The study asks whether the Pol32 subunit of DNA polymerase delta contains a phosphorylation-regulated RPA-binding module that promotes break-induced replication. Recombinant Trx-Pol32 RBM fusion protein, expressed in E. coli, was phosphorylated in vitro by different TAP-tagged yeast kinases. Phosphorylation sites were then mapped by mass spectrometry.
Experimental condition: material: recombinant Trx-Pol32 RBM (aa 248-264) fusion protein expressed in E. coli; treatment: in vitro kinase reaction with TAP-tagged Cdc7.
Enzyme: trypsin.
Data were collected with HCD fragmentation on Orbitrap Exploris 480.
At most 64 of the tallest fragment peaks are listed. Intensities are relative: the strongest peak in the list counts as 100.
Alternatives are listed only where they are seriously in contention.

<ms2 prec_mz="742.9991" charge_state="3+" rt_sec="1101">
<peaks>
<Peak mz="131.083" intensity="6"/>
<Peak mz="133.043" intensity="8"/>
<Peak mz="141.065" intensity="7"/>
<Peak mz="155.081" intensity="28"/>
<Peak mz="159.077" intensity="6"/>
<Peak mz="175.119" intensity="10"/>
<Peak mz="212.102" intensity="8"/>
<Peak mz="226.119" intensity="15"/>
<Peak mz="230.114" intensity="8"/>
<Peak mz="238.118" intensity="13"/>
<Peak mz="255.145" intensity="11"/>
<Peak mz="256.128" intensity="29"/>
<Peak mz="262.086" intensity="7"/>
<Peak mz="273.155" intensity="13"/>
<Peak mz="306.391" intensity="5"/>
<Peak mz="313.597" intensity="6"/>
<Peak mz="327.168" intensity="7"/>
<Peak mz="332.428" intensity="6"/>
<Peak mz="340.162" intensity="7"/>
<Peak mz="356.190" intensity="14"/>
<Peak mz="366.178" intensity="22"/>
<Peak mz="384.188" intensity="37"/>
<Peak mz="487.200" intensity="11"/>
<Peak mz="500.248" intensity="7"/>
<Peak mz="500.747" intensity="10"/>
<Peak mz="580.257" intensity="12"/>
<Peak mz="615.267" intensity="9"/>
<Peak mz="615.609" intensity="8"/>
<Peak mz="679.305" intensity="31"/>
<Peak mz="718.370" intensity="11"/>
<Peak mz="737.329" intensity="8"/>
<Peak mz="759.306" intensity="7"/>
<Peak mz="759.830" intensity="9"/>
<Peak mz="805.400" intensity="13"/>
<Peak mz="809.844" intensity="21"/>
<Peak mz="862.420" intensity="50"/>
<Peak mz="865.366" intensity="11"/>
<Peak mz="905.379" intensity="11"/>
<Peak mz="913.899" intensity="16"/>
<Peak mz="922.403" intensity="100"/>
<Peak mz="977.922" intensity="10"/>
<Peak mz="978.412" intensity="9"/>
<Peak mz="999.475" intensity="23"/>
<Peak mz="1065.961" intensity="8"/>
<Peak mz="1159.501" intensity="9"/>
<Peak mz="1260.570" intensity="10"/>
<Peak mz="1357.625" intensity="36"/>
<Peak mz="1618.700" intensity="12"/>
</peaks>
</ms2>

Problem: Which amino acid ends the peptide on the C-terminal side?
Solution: That is arginine (R).

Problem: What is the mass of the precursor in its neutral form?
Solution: The neutral mass is 2225.975 Da, from (m/z − 1.00728) × 3.

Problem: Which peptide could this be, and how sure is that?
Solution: PGTQPQTC(+57.02)PTC(+57.02)HGSGQVQMR [confident, 99%]

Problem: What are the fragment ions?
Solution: int. GT-CO (131.083), imm. C(cam) (133.043), int. GT-H2O (141.065), b2 (155.081), int. GT (159.077), y1 (175.119), int. TQ-H2O (212.102), int. QP (226.119), int. TQ (230.114), b3-H2O (238.118), b3 (256.128), int. TC(+57.02) (262.086), int. TQP (327.168), a4 (356.190), b4-H2O (366.178), b4 (384.188), int. PQTC(+57.02) (487.200), y9++ (500.248), y10++ (580.257), y12++ (679.305), y6 (718.370), precursor-NH3+++ (737.329), y7 (805.400), y14++ (809.844), y8 (862.420), y15-NH3++ (865.366), y16-NH3++ (913.899), y16++ (922.403), y17-NH3++ (977.922), y9 (999.475), y10 (1159.501), y11 (1260.570), y12 (1357.625), y14 (1618.700)

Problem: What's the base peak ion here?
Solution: That peak, m/z 922.403, is y16++: the last 16 residues (PQTCPTCHGSGQVQMR), charge 2+.

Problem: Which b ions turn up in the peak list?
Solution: b2, b3 and b4.

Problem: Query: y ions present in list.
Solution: y1, y6, y7, y8, y9, y10, y11, y12, y14 and y16.

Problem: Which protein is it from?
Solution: Chaperone protein DnaJ (dnaJ, Q8XA65, Escherichia coli), residues 154 to 173.